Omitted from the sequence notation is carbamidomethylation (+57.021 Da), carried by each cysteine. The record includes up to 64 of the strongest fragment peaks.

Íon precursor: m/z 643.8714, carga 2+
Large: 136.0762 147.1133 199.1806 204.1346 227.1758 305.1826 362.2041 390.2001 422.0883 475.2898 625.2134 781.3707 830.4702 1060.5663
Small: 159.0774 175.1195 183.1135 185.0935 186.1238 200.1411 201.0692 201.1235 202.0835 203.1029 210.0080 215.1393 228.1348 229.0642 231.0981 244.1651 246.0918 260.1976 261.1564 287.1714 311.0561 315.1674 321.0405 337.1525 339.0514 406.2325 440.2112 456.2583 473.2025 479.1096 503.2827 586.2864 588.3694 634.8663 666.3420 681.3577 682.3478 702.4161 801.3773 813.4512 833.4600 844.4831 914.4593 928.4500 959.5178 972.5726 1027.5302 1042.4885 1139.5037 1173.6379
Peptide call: ILTEQNIITNK (very strong)
Chemical formula: C56H99N15O19; Monoisotopic mass: 1285.7242 Da; Share of listed intensity explained: 36%; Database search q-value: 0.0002; Neutral mass: 1285.728 Da; Residues whose order the peaks leave open: none
Peak identities:
| m/z | ion |
|---|---|
| 199.1806 | a2 |
| 1060.5663 | y9 |
| 147.1133 | y1 |
| 227.1758 | b2 |
| 362.2041 | y3 |
| 475.2898 | y4 |
| 830.4702 | y7 |
| 261.1564 | y2 |
| 959.5178 | y8 |
| 702.4161 | y6 |
| 813.4512 | y7-NH3 |
| 473.2025 | int(TEQN) |
| 682.3478 | b6-NH3 |
| 681.3577 | b6-H2O |
| 634.8663 | prec-H2O++ |
| 588.3694 | y5 |
Probable second peptide in the scan: MNNFDYIGEGK (2+), giving y2 204.1346, b2 246.0918, y4 390.2001, y5 503.2827, y7 781.3707, y9 1042.4885

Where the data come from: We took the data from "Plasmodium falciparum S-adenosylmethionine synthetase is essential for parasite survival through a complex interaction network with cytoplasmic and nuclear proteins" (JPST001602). Sample details: organism: Plasmodium falciparum; strain: NF54; extract: streptavidin pull-down of biotinylated proteins; method: nanoLC-MS/MS Orbitrap Exploris 480 DDA positive mode. Digested with trypsin. Tandem mass spectra were obtained by HCD.